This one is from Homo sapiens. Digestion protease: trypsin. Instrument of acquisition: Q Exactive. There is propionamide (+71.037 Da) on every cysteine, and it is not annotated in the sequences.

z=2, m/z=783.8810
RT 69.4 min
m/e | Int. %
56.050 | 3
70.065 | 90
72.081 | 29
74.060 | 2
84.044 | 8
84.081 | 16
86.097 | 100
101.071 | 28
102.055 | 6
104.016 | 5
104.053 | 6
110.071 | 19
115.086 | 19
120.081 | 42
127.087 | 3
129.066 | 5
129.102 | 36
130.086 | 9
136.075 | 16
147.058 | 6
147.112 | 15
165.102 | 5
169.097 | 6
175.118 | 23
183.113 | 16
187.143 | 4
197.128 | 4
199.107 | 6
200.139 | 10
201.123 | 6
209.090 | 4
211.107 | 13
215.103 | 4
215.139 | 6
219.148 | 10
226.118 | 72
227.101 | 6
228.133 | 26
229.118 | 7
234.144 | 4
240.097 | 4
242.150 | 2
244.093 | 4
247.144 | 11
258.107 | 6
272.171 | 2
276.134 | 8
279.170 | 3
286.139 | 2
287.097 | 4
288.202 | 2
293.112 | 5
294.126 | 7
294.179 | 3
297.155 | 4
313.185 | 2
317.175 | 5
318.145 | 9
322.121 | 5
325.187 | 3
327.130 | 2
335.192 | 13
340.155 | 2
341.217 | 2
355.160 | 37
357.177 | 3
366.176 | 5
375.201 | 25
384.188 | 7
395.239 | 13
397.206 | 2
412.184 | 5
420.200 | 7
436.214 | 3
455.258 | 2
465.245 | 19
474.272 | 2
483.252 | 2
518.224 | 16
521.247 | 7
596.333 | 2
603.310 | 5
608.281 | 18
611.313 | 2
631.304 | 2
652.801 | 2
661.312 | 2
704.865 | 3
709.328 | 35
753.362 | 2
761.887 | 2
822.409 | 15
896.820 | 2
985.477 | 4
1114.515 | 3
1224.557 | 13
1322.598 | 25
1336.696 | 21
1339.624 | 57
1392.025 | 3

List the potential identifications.
LNPQEYLTSTACR
Estimated probability: 0.99

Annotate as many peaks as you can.
- imm. P, 70.065
- imm. T, 74.060
- imm. E-H2O, 84.044
- imm. L/I, 86.097
- imm. Q, 101.071
- imm. E, 102.055
- imm. Y, 136.075
- y1, 175.118
- a2, 200.139
- b2-NH3, 211.107
- b2, 228.133
- b3, 325.187
- int. PQE, 355.160
- y3, 420.200
- b4-NH3, 436.214
- int. PQEY, 518.224
- y4, 521.247
- y5, 608.281
- int. PQEYL, 631.304
- y11-H2O++, 661.312
- y6, 709.328
- y7, 822.409
- y8, 985.477
- y9, 1114.515
- y10-H2O, 1224.557
- y11-NH3, 1322.598
- y11, 1339.624

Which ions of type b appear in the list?
b2 and b3.